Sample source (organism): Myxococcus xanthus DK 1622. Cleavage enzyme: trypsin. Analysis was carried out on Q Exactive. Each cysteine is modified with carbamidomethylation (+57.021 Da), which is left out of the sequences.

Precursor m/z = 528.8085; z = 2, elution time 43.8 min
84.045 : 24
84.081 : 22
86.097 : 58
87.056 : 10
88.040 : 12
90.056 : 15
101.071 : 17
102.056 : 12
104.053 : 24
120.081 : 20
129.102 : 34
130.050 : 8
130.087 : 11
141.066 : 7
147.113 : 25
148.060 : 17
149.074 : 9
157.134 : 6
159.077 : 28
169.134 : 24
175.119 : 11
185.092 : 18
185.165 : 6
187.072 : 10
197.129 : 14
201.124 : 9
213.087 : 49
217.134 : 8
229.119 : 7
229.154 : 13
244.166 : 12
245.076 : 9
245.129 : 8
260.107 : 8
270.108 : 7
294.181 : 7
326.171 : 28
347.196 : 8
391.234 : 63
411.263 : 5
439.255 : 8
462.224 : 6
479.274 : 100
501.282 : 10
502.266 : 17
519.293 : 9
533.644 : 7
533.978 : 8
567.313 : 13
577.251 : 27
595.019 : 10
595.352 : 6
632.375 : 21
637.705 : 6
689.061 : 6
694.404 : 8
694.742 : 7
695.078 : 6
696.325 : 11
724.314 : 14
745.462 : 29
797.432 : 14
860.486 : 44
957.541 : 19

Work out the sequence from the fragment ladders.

The precursor at m/z 528.8085 with charge 2+ has a neutral mass of 1055.602 Da.

From a start of water plus a proton (19.018), the y ions read from the C-terminal end:
y1 147.113: +128.095 = K
y2 294.181: +147.068 = F
y3 391.234: +97.053 = P
y4 519.293: +128.059 = Q
y5 632.375: +113.082 = L/I
y6 745.462: +113.087 = L/I
y7 860.486: +115.024 = D
y8 957.541: +97.055 = P
Last y ion to MH+: 99.07 = V

Peptide: VPDLIQPFK | calculated mass: 1055.602 Da. The masses do not tell L from I, so that choice is not read from the ladders.

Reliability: 99%
Fragment annotation:
mz,ion
84.045,Imm-Q-NH3
84.081,Imm-K-NH3
86.097,Imm-L/I
88.040,Imm-D
101.071,Imm-Q
120.081,Imm-F
129.102,y1-H2O
130.087,y1-NH3
147.113,y1
169.134,a2
185.092,int PD-CO
197.129,b2
201.124,int DL-CO
213.087,int PD
217.134,int PF-CO
229.119,int DL
245.129,int PF
294.181,y2
326.171,int PDL
391.234,y3
439.255,int PDLI
479.274,y8++
501.282,y4-H2O
502.266,y4-NH3
519.293,y4
567.313,int PDLIQ
632.375,y5
745.462,y6
860.486,y7
957.541,y8